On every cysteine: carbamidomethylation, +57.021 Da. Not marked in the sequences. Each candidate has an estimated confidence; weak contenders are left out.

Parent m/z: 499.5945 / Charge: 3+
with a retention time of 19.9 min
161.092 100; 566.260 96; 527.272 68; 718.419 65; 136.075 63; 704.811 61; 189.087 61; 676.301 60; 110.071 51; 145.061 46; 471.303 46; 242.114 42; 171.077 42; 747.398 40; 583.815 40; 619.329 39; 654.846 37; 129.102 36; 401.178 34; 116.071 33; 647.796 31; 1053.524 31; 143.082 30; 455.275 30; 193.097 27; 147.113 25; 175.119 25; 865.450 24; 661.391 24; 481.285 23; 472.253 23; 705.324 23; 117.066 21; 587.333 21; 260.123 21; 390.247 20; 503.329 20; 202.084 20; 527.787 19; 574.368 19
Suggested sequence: TSAALSTM[Oxidation]GSAISRK, probability 0.99
Mods: oxidation on M8
Molecular formula: C60H109N19O23S
Calculated monoisotopic mass: 1495.7664 Da
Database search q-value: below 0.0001
Protein: Tumor protein D54 (Tpd52l2, Q9CYZ2)
Observed mass: 1495.762 Da
Order taken from the database: T1-S2, S6-T7, S13-R14
Marked peaks: GS-CO internal 117.066 | y1-H2O 129.102 | AA internal 143.082 | GS internal 145.061 | y1 147.113 | a2 161.092 | b2-H2O 171.077 | b2 189.087 | b3-H2O 242.114 | b3 260.123 | y3 390.247 | y4 503.329 | y10^2 527.272 | y5 574.368 | y11^2 583.815 | y12-CH4SO^2 587.333 | y12^2 619.329 | y13^2 654.846 | y6 661.391 | y7 718.419 | y8 865.450 | y10 1053.524

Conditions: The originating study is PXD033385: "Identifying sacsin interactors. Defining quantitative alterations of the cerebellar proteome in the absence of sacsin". The study's record names Homo sapiens and Mus musculus. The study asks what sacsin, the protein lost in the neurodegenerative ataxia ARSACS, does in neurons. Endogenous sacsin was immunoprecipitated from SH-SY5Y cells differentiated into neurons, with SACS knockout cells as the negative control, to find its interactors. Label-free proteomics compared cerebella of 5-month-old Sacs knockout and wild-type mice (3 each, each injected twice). Conditions of this sample: strain: C57BL/6; material: cerebellum; genotype: Sacs knockout; extract: whole tissue lysate (8 M urea); method: Orbitrap Exploris 480. Protease for the digest: trypsin. Dissociation method: HCD.